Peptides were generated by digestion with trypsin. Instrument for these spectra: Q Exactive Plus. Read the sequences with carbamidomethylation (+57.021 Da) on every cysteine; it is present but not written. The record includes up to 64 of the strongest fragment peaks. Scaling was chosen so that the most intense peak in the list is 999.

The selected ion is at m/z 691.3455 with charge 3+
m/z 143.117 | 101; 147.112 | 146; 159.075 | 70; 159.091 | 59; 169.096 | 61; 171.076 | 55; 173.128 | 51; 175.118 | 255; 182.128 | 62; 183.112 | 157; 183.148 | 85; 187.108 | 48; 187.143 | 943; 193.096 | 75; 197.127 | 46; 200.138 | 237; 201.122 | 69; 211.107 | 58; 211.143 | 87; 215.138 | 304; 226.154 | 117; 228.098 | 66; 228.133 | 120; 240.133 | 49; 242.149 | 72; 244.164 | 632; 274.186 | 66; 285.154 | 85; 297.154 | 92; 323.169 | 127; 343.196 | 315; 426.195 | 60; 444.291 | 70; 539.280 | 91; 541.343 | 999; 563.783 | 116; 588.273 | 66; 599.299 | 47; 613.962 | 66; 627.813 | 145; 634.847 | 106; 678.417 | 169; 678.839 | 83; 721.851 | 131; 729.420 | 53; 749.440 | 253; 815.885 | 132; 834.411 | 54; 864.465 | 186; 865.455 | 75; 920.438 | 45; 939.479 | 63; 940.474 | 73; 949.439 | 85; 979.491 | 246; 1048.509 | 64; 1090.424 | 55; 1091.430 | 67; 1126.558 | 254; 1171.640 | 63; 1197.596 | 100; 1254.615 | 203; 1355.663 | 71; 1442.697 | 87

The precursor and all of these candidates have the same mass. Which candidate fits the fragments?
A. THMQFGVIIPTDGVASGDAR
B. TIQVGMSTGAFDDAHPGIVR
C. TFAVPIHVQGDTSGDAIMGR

The answer is TIQVGMSTGAFDDAHPGIVR, option B. Totals of matched b and y ions: 1 for A, 19 for B and 1 for C.

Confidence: near certain
Explained peaks: 159.075 = int TG; 175.118 = y1; 187.143 = a2; 197.127 = b2-H2O; 200.138 = int QV-CO; 215.138 = b2; 228.133 = int QV; 242.149 = int IQ; 274.186 = y2; 285.154 = int QVG; 343.196 = b3; 444.291 = y4; 541.343 = y5; 563.783 = y10(2+); 599.299 = y11(2+); 627.813 = y12(2+); 721.851 = y14(2+); 749.440 = y7; 815.885 = y16(2+); 864.465 = y8; 920.438 = y18-H2O(2+); 979.491 = y9; 1126.558 = y10; 1197.596 = y11; 1254.615 = y12; 1355.663 = y13; 1442.697 = y14